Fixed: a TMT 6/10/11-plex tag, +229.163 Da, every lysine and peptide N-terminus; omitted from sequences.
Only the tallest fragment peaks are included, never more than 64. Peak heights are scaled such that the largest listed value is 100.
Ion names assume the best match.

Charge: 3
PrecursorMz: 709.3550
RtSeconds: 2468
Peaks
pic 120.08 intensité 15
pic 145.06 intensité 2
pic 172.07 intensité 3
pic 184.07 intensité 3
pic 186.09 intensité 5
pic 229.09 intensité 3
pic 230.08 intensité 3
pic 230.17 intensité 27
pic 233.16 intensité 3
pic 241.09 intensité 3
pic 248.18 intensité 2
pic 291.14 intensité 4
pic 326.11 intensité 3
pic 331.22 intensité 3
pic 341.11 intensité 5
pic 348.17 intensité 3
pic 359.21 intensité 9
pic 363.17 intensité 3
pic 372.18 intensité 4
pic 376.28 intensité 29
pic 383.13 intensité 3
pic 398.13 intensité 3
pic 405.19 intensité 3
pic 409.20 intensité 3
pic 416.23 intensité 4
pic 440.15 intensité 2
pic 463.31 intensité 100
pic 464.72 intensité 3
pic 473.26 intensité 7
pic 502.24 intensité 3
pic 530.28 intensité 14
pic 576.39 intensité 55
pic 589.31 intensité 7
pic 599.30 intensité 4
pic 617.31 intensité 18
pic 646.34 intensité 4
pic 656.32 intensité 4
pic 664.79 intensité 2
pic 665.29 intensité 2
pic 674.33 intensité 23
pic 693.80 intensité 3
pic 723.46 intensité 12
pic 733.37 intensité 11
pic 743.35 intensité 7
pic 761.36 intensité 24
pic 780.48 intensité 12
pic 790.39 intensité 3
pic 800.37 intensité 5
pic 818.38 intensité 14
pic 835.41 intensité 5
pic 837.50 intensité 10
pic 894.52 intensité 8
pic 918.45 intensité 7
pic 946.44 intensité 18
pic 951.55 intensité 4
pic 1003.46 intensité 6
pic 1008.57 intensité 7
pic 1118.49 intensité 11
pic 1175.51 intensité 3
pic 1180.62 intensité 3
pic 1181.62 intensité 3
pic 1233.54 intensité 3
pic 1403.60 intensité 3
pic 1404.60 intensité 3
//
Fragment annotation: y1 at 376.28, y2 at 463.31, y3 at 576.39, y4 at 723.46, y5 at 780.48, y6 at 837.50, y7 at 894.52, y8 at 951.55, y9 at 1008.57, y11 at 1180.62, b1 at 359.21, b2 at 416.23, b3 at 473.26, b4 at 530.28, b5 at 617.31, b6 at 674.33, b7 at 761.36, b8 at 818.38, b9 at 946.44, b10 at 1003.46, b11 at 1118.49, b12 at 1175.51, b16 at 1403.60, b5-H2O at 599.30, b6-H2O at 656.32, b7-H2O at 743.35, b8-H2O at 800.37, a1 at 331.22, a5 at 589.31, a6 at 646.34, a7 at 733.37, a8 at 790.39, a9 at 918.45, int(GS) at 145.06, int(GGG) at 172.07, int(GQ) at 186.09, int(GGGG) at 229.09, int(GDG) at 230.08, immonium F at 120.08, tag ion at 230.17, y11 iso1 at 1181.62, b16 iso1 at 1404.60
Best candidate: EGGGSGSGQGDGGGGGFISK
Estimated confidence: near certain
Formula: C82[13C]8H142N24[15N]2O33 | Calculated monoisotopic mass: 2125.0442 Da | Matched intensity: 88% | Order not fixed by the main ion series: none

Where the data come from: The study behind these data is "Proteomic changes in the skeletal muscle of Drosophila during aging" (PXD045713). Sample from Drosophila melanogaster. Recorded for this sample: run type: fraction series; strain: w1118; material: thorax (skeletal muscle), male; mixed conditions: age 1 week and 8 weeks; fraction: 9. Proteins were proteolysed with trypsin. Recorded with HCD fragmentation (instrument: Orbitrap Fusion).